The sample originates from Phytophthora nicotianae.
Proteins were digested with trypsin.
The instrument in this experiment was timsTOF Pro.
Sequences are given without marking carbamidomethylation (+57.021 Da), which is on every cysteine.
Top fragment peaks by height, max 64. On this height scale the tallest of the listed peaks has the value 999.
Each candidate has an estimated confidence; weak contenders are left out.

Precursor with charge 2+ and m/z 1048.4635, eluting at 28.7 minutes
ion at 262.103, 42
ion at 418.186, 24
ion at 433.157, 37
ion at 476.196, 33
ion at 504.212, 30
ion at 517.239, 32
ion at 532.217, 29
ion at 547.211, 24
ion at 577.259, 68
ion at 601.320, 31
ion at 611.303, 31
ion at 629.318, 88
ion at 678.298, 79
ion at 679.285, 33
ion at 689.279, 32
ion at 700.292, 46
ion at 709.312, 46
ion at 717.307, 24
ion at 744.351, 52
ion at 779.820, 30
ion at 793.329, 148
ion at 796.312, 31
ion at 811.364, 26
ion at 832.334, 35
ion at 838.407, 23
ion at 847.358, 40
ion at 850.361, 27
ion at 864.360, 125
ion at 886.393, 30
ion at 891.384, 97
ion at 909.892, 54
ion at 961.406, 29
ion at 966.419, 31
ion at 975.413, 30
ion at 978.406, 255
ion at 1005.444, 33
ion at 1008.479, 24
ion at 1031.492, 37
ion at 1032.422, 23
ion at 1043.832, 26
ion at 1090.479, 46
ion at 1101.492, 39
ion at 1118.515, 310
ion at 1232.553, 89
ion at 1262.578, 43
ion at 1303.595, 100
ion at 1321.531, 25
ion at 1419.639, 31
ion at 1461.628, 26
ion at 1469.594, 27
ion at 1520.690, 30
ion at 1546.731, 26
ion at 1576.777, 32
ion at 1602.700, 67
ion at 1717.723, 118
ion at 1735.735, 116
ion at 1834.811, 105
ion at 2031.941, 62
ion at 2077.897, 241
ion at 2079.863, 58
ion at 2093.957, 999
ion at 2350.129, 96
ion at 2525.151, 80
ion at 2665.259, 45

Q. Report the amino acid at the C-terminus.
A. Glutamine, symbol Q.

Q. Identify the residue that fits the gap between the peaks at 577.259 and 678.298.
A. The residue matching the gap of 101.039 is threonine (T), residue mass 101.048.

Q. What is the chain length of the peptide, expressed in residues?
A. Number of residues: 19.

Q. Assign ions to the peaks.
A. y2 = 262.103, y4 = 476.196, y5 = 577.259, y6 = 678.298, y7 = 793.329, y8 = 864.360, y9 = 978.406, b6 = 629.318, b7 = 744.351, b8 = 891.384, b9 = 1005.444, b10 = 1118.515, b11 = 1232.553, b12 = 1303.595, b16 = 1735.735, b17 = 1834.811, b6-H2O = 611.303, b10-NH3 = 1101.492, b15-H2O = 1602.700, b16-H2O = 1717.723, a6 = 601.320, internal DTTD = 433.157

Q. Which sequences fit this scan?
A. ITGEDLDM[+15.9949]NINADTTDVDQ (confidence 99%)

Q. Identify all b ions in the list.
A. b6, b7, b8, b9, b10, b11, b12, b16 and b17.

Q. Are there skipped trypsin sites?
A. Zero missed sites.